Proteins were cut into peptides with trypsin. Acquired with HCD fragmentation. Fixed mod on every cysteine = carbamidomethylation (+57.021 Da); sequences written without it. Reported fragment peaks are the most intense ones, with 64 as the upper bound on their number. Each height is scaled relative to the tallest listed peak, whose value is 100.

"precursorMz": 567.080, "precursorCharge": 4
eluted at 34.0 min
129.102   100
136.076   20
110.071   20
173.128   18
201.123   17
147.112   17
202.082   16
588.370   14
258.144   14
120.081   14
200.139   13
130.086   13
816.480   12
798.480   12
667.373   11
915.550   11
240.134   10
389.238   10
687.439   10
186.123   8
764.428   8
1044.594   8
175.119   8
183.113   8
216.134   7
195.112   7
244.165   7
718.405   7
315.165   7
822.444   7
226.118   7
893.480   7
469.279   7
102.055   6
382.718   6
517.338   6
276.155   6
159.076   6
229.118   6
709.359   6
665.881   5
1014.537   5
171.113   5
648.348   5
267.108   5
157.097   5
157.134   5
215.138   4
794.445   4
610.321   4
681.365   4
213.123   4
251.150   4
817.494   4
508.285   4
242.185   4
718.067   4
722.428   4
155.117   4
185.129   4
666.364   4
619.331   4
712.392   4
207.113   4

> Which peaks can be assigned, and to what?
y1 at 147.112 | y2 at 276.155 | y3 at 389.238 | y4 at 517.338 | y5 at 588.370 | y6 at 687.439 | y7 at 816.480 | y8 at 915.550 | y9 at 1044.594 | y12 2+ at 665.881 | y13 2+ at 722.428 | y19 3+ at 718.067 | b2 at 201.123 | b3 at 315.165 | b7 at 822.444 | y1-H2O at 129.102 | y1-NH3 at 130.086 | y2-H2O at 258.144 | b2-H2O at 183.113 | b6-H2O at 667.373 | a2 at 173.128 | a7 at 794.445 | int LKEH at 508.285 | Imm-E at 102.055 | Imm-H at 110.071 | y19 3+ iso1 at 718.405

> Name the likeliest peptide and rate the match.
ISNLKEHLASKEVEVAKLEK (0.90)

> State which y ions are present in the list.
y1, y2, y3, y4, y5, y6, y7, y8, y9, y12, y13 and y19.

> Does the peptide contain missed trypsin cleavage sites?
Uncut after K5, K11 and K17; total 3.